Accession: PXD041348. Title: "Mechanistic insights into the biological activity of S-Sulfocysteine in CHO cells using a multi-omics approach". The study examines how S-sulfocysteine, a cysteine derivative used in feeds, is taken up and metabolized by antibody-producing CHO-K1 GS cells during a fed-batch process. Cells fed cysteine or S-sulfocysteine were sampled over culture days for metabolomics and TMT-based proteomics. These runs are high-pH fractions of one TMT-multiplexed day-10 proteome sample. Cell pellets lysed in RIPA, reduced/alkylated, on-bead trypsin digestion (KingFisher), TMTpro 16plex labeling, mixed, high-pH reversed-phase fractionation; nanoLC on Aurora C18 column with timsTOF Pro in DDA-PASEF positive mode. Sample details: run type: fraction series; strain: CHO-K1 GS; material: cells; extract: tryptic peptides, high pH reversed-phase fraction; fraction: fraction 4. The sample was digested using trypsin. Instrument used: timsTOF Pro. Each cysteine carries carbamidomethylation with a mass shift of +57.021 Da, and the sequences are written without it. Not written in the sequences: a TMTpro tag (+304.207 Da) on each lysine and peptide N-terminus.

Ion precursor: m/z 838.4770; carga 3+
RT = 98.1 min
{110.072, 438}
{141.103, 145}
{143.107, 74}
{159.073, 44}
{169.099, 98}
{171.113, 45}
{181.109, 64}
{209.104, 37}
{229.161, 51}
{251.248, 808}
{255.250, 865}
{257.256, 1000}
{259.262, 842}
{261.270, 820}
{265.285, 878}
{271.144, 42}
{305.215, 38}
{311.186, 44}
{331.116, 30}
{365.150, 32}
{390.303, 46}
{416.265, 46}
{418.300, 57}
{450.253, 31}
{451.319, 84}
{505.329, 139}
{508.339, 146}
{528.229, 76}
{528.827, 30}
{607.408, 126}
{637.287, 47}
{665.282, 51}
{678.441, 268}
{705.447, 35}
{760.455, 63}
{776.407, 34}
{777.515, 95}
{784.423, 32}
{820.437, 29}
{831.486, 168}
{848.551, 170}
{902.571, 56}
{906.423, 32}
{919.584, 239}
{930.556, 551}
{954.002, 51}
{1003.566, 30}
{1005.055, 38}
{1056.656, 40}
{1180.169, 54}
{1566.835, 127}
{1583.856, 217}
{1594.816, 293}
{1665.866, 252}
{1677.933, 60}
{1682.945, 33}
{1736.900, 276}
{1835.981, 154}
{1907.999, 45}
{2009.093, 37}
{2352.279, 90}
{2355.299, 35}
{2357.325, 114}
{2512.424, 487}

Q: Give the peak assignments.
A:
451.319,y1 +K
508.339,y2 +G
607.408,y3 +V
678.441,y4 +A
777.515,y5 +V
848.551,y6 +A
919.584,y7 +A
1056.656,y8 +H
528.827,y8++
1583.856,y14
1682.945,y15 +V
2009.093,y19
1005.055,y19++
418.300,b1 +L
505.329,b2 +S
760.455,b5 +PTG
831.486,b6 +A
930.556,b7 +V
1594.816,b14
1665.866,b15 +A
1736.900,b16 +A
1835.981,b17 +V
954.002,b18++ +A
416.265,y6-NH3++
902.571,y7-NH3
1566.835,y14-NH3
390.303,a1
110.072,H immonium
305.215,intact tag

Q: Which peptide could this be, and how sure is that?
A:
- LSPTGAVPAGCAAHAAVAVGK: very high

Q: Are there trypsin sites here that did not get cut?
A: No, none.

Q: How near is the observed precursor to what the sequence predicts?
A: The expected m/z is 838.4766, making the error +0.4 ppm.

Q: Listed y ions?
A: y1, y2, y3, y4, y5, y6, y7, y8, y14, y15 and y19.